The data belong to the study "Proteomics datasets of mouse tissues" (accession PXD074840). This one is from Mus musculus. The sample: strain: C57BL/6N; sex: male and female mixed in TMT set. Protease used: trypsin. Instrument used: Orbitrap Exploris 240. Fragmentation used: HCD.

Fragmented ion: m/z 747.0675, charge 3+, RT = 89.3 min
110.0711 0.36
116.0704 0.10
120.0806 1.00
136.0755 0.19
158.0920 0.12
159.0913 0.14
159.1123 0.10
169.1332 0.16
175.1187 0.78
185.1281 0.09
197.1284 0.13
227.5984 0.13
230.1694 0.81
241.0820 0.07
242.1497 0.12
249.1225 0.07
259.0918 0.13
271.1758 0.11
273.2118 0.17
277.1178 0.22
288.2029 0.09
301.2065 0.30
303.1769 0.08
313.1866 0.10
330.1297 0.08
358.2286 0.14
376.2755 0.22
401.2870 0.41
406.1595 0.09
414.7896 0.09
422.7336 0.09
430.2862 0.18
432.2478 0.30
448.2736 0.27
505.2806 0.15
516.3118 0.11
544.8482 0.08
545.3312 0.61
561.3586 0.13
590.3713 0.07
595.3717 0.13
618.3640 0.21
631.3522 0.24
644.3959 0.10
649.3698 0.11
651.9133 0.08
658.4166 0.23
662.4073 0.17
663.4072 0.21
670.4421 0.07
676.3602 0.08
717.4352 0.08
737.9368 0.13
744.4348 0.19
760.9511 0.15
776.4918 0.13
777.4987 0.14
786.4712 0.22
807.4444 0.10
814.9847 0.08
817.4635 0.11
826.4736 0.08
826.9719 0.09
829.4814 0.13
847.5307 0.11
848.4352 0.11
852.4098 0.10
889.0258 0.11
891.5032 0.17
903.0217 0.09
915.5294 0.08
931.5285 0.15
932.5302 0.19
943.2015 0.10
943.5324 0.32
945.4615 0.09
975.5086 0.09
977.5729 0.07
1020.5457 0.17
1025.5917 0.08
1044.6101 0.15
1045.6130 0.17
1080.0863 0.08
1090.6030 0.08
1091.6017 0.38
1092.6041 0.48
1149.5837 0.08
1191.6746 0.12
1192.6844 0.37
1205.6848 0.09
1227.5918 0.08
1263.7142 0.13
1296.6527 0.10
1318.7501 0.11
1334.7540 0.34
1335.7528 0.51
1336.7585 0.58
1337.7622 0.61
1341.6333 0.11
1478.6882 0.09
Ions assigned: {"175.1187": "y(1)", "303.1769": "y(2)", "631.3522": "y(5)", "744.4348": "y(6)", "891.5032": "y(7)", "1020.5457": "y(8)", "1149.5837": "y(9)", "1296.6527": "y(10)", "505.2806": "b(3)", "618.3640": "b(4)", "943.5324": "b(7)", "1090.6030": "b(8)", "158.0920": "y(1)-NH3", "590.3713": "a(4)", "915.5294": "a(7)", "120.0806": "imm. F", "230.1694": "intact tag"}
First choice: [TMT6plex]-TSSLEPVFEEFISQLQR - near certain, 99%
Matched intensity: 25% | Bonds covered: 10 of 16 | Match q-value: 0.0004 | Protein: Keratin, type II cytoskeletal 1b (Krt77, Q6IFZ6) | Protein positions: 211-227 | Taxon: Mus musculus | Neutral mass: 2238.181 Da | Stretches of unproven order: T1-S3, E5-V7, S13-L15
Probably mixed in: [TMT6plex]-MALIQLGSVEEAIQALIELHNHDLGENHHLR (5+), giving y(2) 288.2029, b(2) 432.2478, b(3) 545.3312, b(4) 658.4166, y(5) 676.3602, b(5) 786.4712, y(8) 975.5086, y(10) 1227.5918, y(11) 1341.6333, y(12) 1478.6882